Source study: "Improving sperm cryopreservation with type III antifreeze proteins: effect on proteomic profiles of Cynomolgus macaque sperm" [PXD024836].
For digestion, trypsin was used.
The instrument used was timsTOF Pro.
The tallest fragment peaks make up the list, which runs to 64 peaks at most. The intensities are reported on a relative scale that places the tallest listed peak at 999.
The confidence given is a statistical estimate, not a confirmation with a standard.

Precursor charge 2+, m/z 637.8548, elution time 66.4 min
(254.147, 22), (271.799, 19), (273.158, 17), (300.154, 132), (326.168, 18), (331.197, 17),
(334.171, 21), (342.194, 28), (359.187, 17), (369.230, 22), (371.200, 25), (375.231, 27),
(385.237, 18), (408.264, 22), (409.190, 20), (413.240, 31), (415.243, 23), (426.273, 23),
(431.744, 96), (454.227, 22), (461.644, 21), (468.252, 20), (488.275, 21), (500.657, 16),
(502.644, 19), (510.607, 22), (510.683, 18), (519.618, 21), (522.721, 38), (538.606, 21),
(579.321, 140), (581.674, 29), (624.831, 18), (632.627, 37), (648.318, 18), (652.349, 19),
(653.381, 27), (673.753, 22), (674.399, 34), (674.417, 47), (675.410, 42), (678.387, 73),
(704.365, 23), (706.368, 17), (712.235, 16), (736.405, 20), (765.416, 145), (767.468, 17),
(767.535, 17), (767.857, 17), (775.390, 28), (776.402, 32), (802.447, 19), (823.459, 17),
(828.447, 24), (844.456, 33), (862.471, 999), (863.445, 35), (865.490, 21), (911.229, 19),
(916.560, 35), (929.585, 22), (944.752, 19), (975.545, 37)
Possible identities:
1. ADLLPSVFGSLR | 99%
Molecular formula: C58H95N15O17 | Explained intensity: 59% | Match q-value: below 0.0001 | Precursor neutral mass: 1273.695 Da
Matched peaks:
300.154  b3
334.171  int SVF
375.231  y3
413.240  b4
431.744  y8(2+)
488.275  y9(2+)
579.321  y5
678.387  y6
765.416  y7
844.456  y8-H2O
862.471  y8
975.545  y9